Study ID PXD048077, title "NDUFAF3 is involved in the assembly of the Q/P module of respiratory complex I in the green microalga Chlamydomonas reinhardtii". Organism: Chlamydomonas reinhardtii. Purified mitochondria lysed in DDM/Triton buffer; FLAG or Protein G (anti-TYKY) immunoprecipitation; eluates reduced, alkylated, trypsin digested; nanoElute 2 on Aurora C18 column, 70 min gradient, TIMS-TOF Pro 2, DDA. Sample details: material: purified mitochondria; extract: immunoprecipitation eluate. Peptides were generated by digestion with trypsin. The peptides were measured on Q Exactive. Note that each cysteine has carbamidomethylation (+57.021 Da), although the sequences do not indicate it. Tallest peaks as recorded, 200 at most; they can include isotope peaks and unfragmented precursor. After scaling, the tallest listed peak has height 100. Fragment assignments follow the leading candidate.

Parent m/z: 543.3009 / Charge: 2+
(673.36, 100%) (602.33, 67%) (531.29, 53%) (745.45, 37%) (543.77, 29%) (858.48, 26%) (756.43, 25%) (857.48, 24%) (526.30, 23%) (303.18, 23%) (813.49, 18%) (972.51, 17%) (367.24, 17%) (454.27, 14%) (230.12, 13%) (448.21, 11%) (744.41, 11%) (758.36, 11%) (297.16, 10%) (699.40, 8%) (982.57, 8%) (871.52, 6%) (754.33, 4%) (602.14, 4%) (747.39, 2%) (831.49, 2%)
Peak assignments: y3 (303.18) | y5 (531.29) | y6 (602.33) | y7 (673.36) | y8 (744.41) | y9 (857.48) | y10 (972.51) | y9 iso1 (858.48)
Peptide candidates:
1. LDLAAADLAGR, 99%
PTMs: none
Elemental formula: C46H80N14O16
Precursor mass error: -0.4 ppm
Explained intensity: 57%
Cleavages seen: 7 of 10
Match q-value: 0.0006
Protein match: Uncharacterized protein (CHLRE_18g749797v5, A0A2K3CNK3)
Residues: 1076-1086
Neutral mass: 1084.587 Da
Stretches of unproven order: D7-L8, A9-R11